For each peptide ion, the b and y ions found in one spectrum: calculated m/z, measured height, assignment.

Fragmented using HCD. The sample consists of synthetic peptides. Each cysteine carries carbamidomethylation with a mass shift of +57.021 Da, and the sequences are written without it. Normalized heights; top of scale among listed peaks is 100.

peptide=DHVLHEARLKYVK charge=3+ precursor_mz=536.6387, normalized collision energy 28
147.113 12 y1
246.181 4 y2
253.093 51 b2
352.162 23 b3
409.245 3 y3
439.285 26 y7(2+)
465.246 3 b4
503.806 3 y8(2+)
536.288 100 b9(2+)
572.335 19 y9(2+)
600.336 12 b10(2+)
602.305 3 b5
628.877 43 y10(2+)
678.411 62 y11(2+)
681.867 10 b11(2+)
731.402 22 b12(2+)

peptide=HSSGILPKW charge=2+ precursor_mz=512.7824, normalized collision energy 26
205.097 15 y1
225.098 19 b2
298.164 2 b6(2+)
312.130 1 b3
333.192 8 y2
346.690 3 b7(2+)
369.152 1 b4
410.737 6 b8(2+)
430.245 47 y3
482.236 16 b5
543.329 6 y4
595.320 100 b6
692.373 6 b7
713.434 3 y6
800.466 15 y7
820.468 12 b8
887.499 18 y8

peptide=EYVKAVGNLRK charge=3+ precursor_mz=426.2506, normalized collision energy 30
147.113 10 y1
208.653 5 y3(2+)
265.674 8 y4(2+)
293.113 8 b2
294.185 25 y5(2+)
303.214 10 y2
343.719 12 y6(2+)
379.238 33 y7(2+)
392.182 1 b3
416.298 27 y3
443.285 84 y8(2+)
492.819 41 y9(2+)
530.341 25 y4
565.819 9 b10(2+)
587.362 100 y5
591.314 2 b5
686.431 20 y6
757.468 42 y7
885.563 3 y8

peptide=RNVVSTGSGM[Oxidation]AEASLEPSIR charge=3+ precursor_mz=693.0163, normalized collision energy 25
175.119 6 y1
236.648 3 y4(2+)
288.203 2 y2
357.711 1 y6(2+)
370.220 10 b3
375.235 2 y3
429.725 5 b9(2+)
436.745 4 y8(2+)
469.288 48 b4
472.288 100 y4
501.267 2 y9(2+)
503.243 39 b10(2+)
536.785 2 y10(2+)
538.761 20 b11(2+)
556.320 13 b5
601.330 66 y5
603.283 37 b12(2+)
610.303 3 y11(2+)
638.801 23 b13(2+)
657.368 16 b6
682.317 20 b14(2+)
710.840 2 y14(2+)
714.414 42 y6
738.859 3 b15(2+)
761.364 2 y15(2+)
801.446 84 y7
803.380 7 b16(2+)
804.880 3 y16(2+)
858.443 28 b9
872.484 79 y8
1001.526 28 y9
1005.478 23 b10
1072.563 19 y10
1076.515 12 b11
1205.558 7 b12
1276.595 4 b13
1363.627 2 b14

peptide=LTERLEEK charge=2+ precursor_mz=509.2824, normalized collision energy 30
147.113 74 y1
215.139 20 b2
276.155 41 y2
337.695 2 y5(2+)
371.708 5 b6(2+)
402.217 4 y6(2+)
405.198 4 y3
436.230 2 b7(2+)
452.740 41 y7(2+)
500.283 57 b4
518.282 5 y4
613.367 8 b5
674.383 11 y5
742.409 93 b6
803.426 48 y6
871.452 100 b7
904.473 62 y7

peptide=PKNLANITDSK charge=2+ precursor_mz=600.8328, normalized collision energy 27
147.113 7 y1
226.155 50 b2
234.145 50 y2
340.198 14 b3
349.172 7 y3
450.219 14 y4
453.282 14 b4
524.319 7 b5
552.306 36 y10(2+)
563.304 7 y5
677.346 18 y6
748.384 36 y7
751.446 11 b7
861.468 21 y8
967.521 39 b9
975.511 100 y9

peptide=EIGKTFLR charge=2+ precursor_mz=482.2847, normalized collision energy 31
175.119 15 y1
243.134 5 b2
288.203 6 y2
332.711 5 y5(2+)
361.221 19 y6(2+)
417.763 12 y7(2+)
435.271 20 y3
536.319 74 y4
664.414 10 y5
721.436 100 y6
834.520 2 y7

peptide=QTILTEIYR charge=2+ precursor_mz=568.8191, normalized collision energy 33
175.119 16 y1
230.114 19 b2
338.182 14 y2
343.198 6 b3
397.724 1 y6(2+)
451.266 25 y3
580.309 37 y4
681.357 100 y5
794.441 75 y6
907.525 50 y7
1008.572 9 y8

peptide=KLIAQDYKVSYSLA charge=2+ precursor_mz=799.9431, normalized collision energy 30
203.139 39 y2
242.186 43 b2
290.171 22 y3
355.270 100 b3
426.307 47 b4
453.234 10 y4
530.313 12 b9(2+)
540.266 10 y5
554.366 33 b5
573.830 14 b10(2+)
655.361 20 b11(2+)
669.393 53 b6
698.877 29 b12(2+)
755.419 49 b13(2+)
767.430 18 y7
832.456 63 b7
930.493 29 y8
960.551 41 b8
1045.520 22 y9
1059.620 37 b9
1146.652 22 b10
1173.579 20 y10
1244.616 45 y11
1309.715 14 b11
1357.700 31 y12
1396.747 14 b12
1470.784 8 y13

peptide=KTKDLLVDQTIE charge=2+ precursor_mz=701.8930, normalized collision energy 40
148.060 100 y1
230.150 39 b2
261.145 81 y2
350.224 10 b6(2+)
358.245 26 b3
362.192 5 y3
399.758 6 b7(2+)
457.271 18 b8(2+)
473.272 31 b4
521.301 6 b9(2+)
586.356 55 b5
699.440 81 b6
798.508 63 b7
913.535 39 b8
1041.594 15 b9
1142.642 13 b10

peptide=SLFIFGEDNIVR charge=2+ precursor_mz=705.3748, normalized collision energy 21
175.119 9 y1
201.123 26 b2
274.187 8 y2
348.192 100 b3
387.271 2 y3
461.276 47 b4
475.241 8 y8(2+)
501.314 5 y4
531.783 9 y9(2+)
605.317 47 y10(2+)
608.344 18 b5
616.341 10 y5
665.366 3 b6
745.384 10 y6
794.408 2 b7
802.405 77 y7
949.474 98 y8
1062.558 27 y9
1136.562 2 b10
1209.626 11 y10
1235.631 1 b11

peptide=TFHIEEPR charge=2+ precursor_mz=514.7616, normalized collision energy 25
175.119 1 y1
249.123 3 b2
272.172 31 y2
386.182 24 b3
390.704 100 y6(2+)
401.214 3 y3
464.238 8 y7(2+)
499.266 6 b4
530.257 19 y4
628.309 3 b5
643.341 28 y5
757.352 12 b6
780.400 17 y6

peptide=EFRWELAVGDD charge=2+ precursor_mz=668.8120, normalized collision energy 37
134.045 61 y1
249.072 51 y2
277.118 4 b2
306.093 23 y3
405.162 12 y4
433.219 17 b3
476.199 2 y5
619.299 10 b4
748.341 57 b5
861.425 40 b6
932.462 100 b7
1031.531 14 b8
1088.552 9 b9